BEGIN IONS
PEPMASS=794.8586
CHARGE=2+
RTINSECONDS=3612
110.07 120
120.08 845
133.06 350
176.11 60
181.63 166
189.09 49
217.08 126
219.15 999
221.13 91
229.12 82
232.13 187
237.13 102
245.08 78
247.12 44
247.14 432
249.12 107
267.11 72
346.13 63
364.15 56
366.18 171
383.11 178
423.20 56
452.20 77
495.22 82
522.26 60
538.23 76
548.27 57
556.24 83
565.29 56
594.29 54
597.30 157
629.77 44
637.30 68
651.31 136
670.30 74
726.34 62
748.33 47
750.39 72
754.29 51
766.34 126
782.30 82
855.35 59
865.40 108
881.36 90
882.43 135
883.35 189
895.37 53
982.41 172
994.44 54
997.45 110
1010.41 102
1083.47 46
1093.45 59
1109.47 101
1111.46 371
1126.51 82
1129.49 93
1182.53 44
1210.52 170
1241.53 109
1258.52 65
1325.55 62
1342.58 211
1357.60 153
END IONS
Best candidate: VFTDEDGVEHVEVN [0.99]
Elemental formula: C68H101N17O27 | Error: -1.7 ppm | Share of listed intensity explained: 71% | Bonds covered: 10 of 13 | Neutral mass: 1587.703 Da | Cleavage: one end was not made by the enzyme | Stretches of unproven order: V1-F2, G7-V8, V11-E12
What each peak is: imm(H) = 110.07 | imm(F) = 120.08 | y1 = 133.06 | int(TD-CO) = 189.09 | int(TD) = 217.08 | a2 = 219.15 | int(FT-CO) = 221.13 | int(VE) = 229.12 | y2 = 232.13 | int(HV) = 237.13 | int(DE) = 245.08 | b2 = 247.14 | int(FT) = 249.12 | int(EH) = 267.11 | int(FTD) = 364.15 | int(VEH) = 366.18 | int(GVEH) = 423.20 | int(EHVE) = 495.22 | b10-H2O^2 = 556.24 | y5 = 597.30 | b12-H2O^2 = 670.30 | y6 = 726.34 | y8-NH3 = 865.40 | y8 = 882.43 | y9 = 997.45 | y10-NH3 = 1109.47 | b10-H2O = 1111.46 | y10 = 1126.51 | b10 = 1129.49 | b11-H2O = 1210.52 | y11 = 1241.53 | y12-NH3 = 1325.55 | y12 = 1342.58 | b12 = 1357.60

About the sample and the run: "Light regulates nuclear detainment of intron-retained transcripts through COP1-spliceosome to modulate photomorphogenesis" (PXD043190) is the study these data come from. This sample is of Arabidopsis thaliana origin. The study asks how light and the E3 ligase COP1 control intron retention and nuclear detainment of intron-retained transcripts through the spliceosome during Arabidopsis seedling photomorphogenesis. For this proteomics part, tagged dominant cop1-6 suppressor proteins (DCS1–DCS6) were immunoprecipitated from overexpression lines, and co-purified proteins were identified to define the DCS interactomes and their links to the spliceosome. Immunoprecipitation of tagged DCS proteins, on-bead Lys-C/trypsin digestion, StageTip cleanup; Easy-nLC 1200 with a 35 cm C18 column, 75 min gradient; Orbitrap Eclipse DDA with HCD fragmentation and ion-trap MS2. Sample conditions: genotype: DCS2 overexpression (YFP tag); treatment: immunoprecipitation bait DCS2 (YFP tag). enzyme=trypsin. Fragmentation used: HCD.